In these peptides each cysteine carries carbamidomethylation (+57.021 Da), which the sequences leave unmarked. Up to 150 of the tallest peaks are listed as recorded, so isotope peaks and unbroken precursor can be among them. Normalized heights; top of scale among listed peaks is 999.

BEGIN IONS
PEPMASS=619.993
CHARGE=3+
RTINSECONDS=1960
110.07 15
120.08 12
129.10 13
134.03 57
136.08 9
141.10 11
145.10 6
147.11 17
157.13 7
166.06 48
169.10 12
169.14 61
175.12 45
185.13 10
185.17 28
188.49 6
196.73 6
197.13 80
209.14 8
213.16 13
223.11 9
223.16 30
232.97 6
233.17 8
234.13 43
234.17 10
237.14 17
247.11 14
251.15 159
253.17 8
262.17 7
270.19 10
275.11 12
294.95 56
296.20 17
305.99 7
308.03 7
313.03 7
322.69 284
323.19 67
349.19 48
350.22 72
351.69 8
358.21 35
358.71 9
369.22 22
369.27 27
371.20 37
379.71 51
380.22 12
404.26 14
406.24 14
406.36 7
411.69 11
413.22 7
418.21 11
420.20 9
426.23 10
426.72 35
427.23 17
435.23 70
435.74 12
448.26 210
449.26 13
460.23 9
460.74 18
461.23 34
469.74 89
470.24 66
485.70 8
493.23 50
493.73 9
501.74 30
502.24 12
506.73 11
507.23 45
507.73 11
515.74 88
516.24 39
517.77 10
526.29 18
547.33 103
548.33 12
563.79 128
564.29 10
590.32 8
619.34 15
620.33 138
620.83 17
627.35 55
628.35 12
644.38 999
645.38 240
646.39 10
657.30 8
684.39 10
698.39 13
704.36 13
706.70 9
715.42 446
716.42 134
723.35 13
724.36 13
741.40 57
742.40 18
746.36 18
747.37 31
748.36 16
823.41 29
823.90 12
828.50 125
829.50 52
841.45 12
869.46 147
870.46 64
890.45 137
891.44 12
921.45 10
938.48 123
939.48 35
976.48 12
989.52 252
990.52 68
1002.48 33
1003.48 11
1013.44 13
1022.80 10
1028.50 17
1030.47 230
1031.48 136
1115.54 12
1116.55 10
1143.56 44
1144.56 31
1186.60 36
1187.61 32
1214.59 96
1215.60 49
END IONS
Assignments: y1 = 175.12; y3 = 349.19; y4 = 448.26; y5 = 547.33; y6 = 644.38; y6 2+ = 322.69; y7 = 715.42; y7 2+ = 358.21; y8 = 828.50; y14 2+ = 823.41; b2 = 213.16; b3 = 369.27; b5 = 627.35; b6 = 741.40; b6 2+ = 371.20; b8 = 1030.47; b8 2+ = 515.74; b9 = 1143.56; b10 = 1214.59; y7-NH3 = 698.39; y8-NH3 2+ = 406.24; b7-H2O 2+ = 426.72; b8-NH3 = 1013.44; b8-H2O 2+ = 506.73; b8-NH3 2+ = 507.23; a2 = 185.17; a8 = 1002.48; a10 = 1186.60; int(AP-CO) = 141.10; int(IA-CO) = 157.13; int(AP) = 169.10; int(PV-CO) = 169.14; int(IA) = 185.13; int(PV) = 197.13; int(LR) = 270.19; int(PVV) = 296.20; y6 2+ 13C = 323.19; y7 2+ 13C = 358.71; y4 13C = 449.26; b8-NH3 2+ 13C = 507.73; b8 2+ 13C = 516.24; y5 13C = 548.33; b5 13C = 628.35; y6 13C = 645.38; y6 13C2 = 646.39; y7 13C = 716.42; b6 13C = 742.40; y14 2+ 13C = 823.90; y8 13C = 829.50; a8 13C = 1003.48; b8 13C = 1031.48; b9 13C = 1144.56; a10 13C = 1187.61; b10 13C = 1215.60
Candidate sequences: {"VLREENQ[Deamidated]CIAPVVSSR": "98%"}
Calculated mass: 1856.9414 Da
From protein: Basic helix-loop-helix ARNT-like protein 2 (BMAL2, Q8WYA1)
Taxon: Homo sapiens
Precursor neutral mass: 1856.957 Da
Order not fixed by the main ion series: V1-L2, Q7-C8

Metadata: The biological material was derived from Homo sapiens. Cleavage enzyme: trypsin. The experiment used HCD for fragmentation.